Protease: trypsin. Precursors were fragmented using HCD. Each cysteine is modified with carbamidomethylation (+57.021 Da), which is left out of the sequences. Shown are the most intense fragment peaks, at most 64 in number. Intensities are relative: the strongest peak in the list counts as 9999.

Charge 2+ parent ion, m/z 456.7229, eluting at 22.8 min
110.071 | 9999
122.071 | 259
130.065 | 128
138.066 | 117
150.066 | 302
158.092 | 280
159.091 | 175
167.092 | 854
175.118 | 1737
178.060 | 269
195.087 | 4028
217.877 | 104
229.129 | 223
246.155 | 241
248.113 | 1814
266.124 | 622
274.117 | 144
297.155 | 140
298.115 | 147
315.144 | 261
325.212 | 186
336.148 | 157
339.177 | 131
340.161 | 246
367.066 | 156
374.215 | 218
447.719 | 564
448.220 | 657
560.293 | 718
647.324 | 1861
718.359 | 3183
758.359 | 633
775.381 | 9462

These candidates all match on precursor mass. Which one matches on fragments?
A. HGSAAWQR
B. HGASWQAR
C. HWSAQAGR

HGASWQAR (B). How many b and y ions does each candidate match? 5 for A, 9 for B and 2 for C.

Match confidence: near certain, 99%
Peak annotations: y_1 at 175.118, y_2 at 246.155, y_3 at 374.215, y_4 at 560.293, y_5 at 647.324, y_6 at 718.359, y_7 at 775.381, b_2 at 195.087, b_3 at 266.124, y_1-NH3 at 158.092, y_2-NH3 at 229.129, y_7-NH3 at 758.359, b_3-H2O at 248.113, a_2 at 167.092, precursor-H2O^2 at 447.719, internal SW at 274.117, internal WQ at 315.144, H immonium at 110.071, W immonium at 159.091